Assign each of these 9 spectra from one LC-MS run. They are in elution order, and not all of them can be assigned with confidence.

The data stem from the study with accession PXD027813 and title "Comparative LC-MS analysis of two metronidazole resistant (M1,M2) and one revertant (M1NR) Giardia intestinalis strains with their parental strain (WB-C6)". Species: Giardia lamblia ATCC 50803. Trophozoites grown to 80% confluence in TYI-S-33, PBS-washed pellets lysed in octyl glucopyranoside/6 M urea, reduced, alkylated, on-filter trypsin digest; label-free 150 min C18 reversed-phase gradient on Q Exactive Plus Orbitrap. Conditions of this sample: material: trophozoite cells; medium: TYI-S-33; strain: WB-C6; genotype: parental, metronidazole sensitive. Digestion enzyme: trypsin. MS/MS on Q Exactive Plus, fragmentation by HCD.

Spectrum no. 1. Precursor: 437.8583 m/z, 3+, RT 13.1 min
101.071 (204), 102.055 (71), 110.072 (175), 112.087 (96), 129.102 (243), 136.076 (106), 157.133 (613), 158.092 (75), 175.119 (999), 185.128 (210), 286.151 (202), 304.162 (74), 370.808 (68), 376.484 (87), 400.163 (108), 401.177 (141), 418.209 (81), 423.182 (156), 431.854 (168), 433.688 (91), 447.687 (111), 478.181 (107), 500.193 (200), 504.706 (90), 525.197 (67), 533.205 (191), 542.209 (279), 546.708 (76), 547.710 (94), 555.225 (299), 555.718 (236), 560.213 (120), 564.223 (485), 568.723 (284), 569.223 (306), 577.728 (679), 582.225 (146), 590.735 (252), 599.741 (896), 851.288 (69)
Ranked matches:
1. LAQATQGGENER with a calcium ion in place of two protons (+37.947 Da) (unlocalised) | probable
Marked peaks: Q immonium 101.071, E immonium 102.055, R-NH3 immonium 112.087, a2 157.133, y1-NH3 158.092, y1 175.119, b2 185.128, y2-H2O 286.151, y2 304.162, y10+++ 376.484, y11+++ 400.163, y3-NH3 401.177, y3 418.209, prec-H2O+++ 431.854, y9++ 500.193, y10++ 564.223, y11-H2O++ 590.735, y11++ 599.741

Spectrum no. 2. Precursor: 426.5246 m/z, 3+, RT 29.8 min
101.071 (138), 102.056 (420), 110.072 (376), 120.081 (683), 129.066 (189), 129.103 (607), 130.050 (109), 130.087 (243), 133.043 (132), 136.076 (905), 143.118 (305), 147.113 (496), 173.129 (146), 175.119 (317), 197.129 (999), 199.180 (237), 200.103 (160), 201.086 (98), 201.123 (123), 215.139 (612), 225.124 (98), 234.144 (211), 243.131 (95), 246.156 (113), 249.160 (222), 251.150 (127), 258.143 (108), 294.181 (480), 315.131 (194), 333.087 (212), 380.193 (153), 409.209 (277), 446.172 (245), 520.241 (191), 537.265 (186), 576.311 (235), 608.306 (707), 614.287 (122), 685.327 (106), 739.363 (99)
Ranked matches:
1. C[+57.0215]D[+57.0215]LFADTNHK | uncertain
2. [+57.0215]-C[+57.0215]DLFADTNHK | outside chance
The doubt is over which residue is modified.
Marked peaks, taking the likeliest candidate: H immonium 110.072, F immonium 120.081, y1-H2O 129.103, y1-NH3 130.087, a1 133.043, y1 147.113, b2 333.087, b3 446.172, y5 614.287, y6 685.327

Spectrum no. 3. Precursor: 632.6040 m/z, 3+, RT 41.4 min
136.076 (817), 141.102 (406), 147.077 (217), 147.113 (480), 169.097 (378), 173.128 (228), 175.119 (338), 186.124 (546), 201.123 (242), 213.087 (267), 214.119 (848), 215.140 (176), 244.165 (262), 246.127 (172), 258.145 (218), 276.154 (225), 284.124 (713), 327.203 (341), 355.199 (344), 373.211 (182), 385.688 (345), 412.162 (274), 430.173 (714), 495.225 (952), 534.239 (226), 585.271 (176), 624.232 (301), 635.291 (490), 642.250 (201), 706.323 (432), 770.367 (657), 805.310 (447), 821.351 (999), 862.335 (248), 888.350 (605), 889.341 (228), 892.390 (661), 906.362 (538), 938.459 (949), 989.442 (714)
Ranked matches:
1. EYHPDYTPADATEEEK at M+1 | secure
Marked peaks: Y immonium 136.076, int. PA-CO 141.102, y1 147.113, int. PA 169.097, int. PD 213.087, y2-H2O 258.145, y2 276.154, int. PAD 284.124, b3-H2O 412.162, b3 430.173, y9++ 495.225, y4 534.239, y5 635.291, b5 642.250, y6 706.323, b6 805.310, y7 821.351, b7-H2O 888.350, y8 892.390, b7 906.362, y9 989.442

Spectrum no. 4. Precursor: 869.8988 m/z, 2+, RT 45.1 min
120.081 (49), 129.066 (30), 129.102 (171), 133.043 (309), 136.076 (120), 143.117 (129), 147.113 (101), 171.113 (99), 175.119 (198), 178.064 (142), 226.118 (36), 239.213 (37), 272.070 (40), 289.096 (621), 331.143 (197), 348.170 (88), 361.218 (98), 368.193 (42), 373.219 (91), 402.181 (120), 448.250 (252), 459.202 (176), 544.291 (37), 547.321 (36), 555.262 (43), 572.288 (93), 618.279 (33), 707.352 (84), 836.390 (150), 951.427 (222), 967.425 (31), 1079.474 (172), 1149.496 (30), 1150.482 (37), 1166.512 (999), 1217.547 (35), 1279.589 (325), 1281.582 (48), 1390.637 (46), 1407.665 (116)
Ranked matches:
1. AVC[+57.0215]QISQDEC[+57.0215]VSSVR at M+1 | secure
Marked peaks: C(cam) immonium 133.043, a2 143.117, b2 171.113, y1 175.119, int. C[+57.0215]Q 289.096, b3 331.143, y3 361.218, int. C[+57.0215]QI 402.181, y4 448.250, b4 459.202, a5 544.291, y5 547.321, b5-NH3 555.262, b5 572.288, y6 707.352, y7 836.390, y8 951.427, y9 1079.474, y10-NH3 1149.496, y10 1166.512, y11 1279.589, y12-NH3 1390.637, y12 1407.665

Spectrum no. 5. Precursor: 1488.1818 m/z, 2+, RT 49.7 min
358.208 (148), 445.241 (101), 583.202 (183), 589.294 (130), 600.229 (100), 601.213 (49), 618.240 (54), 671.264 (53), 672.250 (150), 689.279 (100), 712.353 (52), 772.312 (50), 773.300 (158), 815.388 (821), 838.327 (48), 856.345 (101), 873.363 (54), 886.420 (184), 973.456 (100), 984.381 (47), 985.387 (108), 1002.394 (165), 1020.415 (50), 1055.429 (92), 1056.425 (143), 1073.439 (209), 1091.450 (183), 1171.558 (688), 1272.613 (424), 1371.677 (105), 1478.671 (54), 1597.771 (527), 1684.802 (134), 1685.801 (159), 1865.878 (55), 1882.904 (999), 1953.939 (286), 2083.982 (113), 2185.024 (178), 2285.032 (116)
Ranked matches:
1. QDDTSAATTEAPTSPEVTPTSAPEGSSPNK at M+2 | secure
Marked peaks: y3 358.208, y4 445.241, y6 589.294, b6-H2O 600.229, b6-NH3 601.213, b6 618.240, b7-H2O 671.264, b7-NH3 672.250, b7 689.279, b8-H2O 772.312, b8-NH3 773.300, y8 815.388, b9-H2O 873.363, y9 886.420, y10 973.456, b10-H2O 1002.394, b10 1020.415, b11-H2O 1073.439, b11 1091.450, y12 1171.558, y13 1272.613, y14 1371.677, prec-NH3++ 1478.671, y16 1597.771, y17 1684.802, y17 iso1 1685.801, y19-NH3 1865.878, y19 1882.904, y20 1953.939

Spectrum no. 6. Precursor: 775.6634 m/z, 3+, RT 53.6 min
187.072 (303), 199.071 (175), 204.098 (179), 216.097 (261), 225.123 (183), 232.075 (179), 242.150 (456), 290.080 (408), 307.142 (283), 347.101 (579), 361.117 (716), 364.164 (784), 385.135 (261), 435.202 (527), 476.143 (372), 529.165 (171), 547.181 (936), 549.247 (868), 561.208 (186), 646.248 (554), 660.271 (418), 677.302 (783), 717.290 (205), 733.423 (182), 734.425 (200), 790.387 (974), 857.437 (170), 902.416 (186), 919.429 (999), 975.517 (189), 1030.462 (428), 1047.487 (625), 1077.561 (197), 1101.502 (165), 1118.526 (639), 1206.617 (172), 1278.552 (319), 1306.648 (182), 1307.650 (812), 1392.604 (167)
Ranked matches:
1. DAC[+57.0215]EAVANTNC[+57.0215]AQELQNAGC[+57.0215]K at M+1 | secure
Marked peaks: b2 187.072, int. NT 216.097, int. AC[+57.0215] 232.075, int. LQ 242.150, int. C[+57.0215]E 290.080, y2 307.142, b3 347.101, int. AC[+57.0215]E 361.117, y3 364.164, y4 435.202, b4 476.143, b5-H2O 529.165, b5 547.181, y5 549.247, b6 646.248, y6-NH3 660.271, y6 677.302, b7 717.290, y7 790.387, y8 919.429, y9-NH3 1030.462, y9 1047.487, y10-NH3 1101.502, y10 1118.526, y11 1278.552, y12 1392.604

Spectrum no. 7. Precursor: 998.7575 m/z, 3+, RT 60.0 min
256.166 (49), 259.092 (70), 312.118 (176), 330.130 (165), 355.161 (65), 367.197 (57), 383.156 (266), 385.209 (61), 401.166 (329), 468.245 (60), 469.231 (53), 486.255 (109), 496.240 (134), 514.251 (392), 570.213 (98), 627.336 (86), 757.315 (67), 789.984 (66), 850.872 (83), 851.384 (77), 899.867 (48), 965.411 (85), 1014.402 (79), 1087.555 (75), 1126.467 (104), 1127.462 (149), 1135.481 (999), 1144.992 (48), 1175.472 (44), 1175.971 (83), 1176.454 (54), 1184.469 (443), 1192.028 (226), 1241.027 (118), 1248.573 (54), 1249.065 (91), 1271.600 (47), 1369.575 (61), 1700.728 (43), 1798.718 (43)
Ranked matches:
1. EEAAIIPQDNDGQEDS[+79.9663]DEAERNEIAR | favoured
Marked peaks: int. AAI 256.166, b2 259.092, b3-H2O 312.118, b3 330.130, b4-H2O 383.156, int. EAAI 385.209, b4 401.166, a5 486.255, b5-H2O 496.240, b5 514.251, int. PQDND 570.213, b6 627.336, y15-H3PO4++ 850.872, y15++ 899.867, y17-H3PO4++ 965.411, y17++ 1014.402, y9 1087.555, y20-H3PO4++ 1135.481, y20-H2O++ 1175.472, y20-H2O++ iso1 1175.971, y20++ 1184.469, y21-H3PO4++ 1192.028, y22-H3PO4++ 1248.573, y22-H3PO4++ iso1 1249.065, y11-H3PO4 1271.600, y11 1369.575, y15 1798.718

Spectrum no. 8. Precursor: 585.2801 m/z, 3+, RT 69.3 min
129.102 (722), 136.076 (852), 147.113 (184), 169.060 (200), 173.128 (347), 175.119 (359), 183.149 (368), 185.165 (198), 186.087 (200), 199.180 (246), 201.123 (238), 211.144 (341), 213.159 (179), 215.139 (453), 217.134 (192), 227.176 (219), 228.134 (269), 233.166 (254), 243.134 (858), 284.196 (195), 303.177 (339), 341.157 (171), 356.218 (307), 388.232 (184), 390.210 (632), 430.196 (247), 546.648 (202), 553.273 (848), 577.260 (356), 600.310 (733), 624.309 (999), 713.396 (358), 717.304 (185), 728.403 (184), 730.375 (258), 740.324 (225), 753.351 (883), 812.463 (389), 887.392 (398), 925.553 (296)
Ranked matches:
1. FYKN[+0.9840]GEFLEAYSGAR at M+1 | probable
Marked peaks: Y immonium 136.076, y1 175.119, y3 303.177, y4 390.210, int. KN[+0.9840]GE 430.196, y5 553.273, y6 624.309, b6 740.324, y7 753.351, b7 887.392

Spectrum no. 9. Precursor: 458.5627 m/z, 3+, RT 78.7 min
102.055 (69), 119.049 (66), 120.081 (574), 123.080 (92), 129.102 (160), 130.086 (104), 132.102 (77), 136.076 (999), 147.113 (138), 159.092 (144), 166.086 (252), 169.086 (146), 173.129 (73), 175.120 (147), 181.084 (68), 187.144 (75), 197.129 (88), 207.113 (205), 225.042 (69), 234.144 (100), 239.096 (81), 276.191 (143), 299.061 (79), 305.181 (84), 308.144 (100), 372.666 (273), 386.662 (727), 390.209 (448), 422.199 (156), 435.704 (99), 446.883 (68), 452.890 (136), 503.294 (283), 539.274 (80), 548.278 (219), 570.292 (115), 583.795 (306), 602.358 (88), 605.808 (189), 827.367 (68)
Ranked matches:
1. YAGTVLEVLGSAR and a calcium ion in place of two protons (+37.947 Da), position not fixed by the fragments | probable
Marked peaks: Y immonium 136.076, y1 175.120, a2 207.113, y4 390.209, prec-NH3+++ 452.890, y5 503.294, y11++ 570.292, y6 602.358, y12++ 605.808